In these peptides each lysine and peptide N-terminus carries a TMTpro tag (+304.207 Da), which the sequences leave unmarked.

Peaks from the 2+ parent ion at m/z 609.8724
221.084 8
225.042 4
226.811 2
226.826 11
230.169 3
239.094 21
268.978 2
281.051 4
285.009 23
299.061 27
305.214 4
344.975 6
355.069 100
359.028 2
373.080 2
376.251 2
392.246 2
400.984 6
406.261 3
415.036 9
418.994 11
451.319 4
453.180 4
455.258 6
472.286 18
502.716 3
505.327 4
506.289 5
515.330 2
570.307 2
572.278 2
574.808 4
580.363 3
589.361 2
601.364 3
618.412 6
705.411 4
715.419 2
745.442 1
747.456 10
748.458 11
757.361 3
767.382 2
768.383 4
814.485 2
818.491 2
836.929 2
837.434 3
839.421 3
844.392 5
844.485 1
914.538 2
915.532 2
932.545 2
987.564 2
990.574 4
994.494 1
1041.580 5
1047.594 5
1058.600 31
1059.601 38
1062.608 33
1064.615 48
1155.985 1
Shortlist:
- TVLEPSLR: 90%
PTMs: only the fixed ones; Elemental formula: C48[13C]7H96N12[15N]2O16; Calculated mass: 1217.7304 Da; Precursor error: -0.1 ppm; Bonds covered: 4 of 7; Source protein: ATP-dependent protease La (B9G79_08100, A0A1Z3N7V9); Residues: 119-126; Protein's organism: Bdellovibrio bacteriovorus; Order taken from the database: P5-R8
Peak labels: 305.214 [cleaved tag], 406.261 [b1], 455.258 [y4-NH3], 472.286 [y4], 505.327 [b2], 618.412 [b3], 747.456 [b4]

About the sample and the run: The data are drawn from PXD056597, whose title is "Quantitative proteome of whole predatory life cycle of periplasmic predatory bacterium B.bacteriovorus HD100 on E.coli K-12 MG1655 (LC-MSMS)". Sample origin: Bdellovibrio bacteriovorus HD100. Recorded for this sample: strain: HD100 and K-12 MG1655; material: cell pellet; genotype: wild type; medium: Ca/HEPES buffer. Proteins were digested with trypsin. The measurements were made on Orbitrap Fusion Lumos.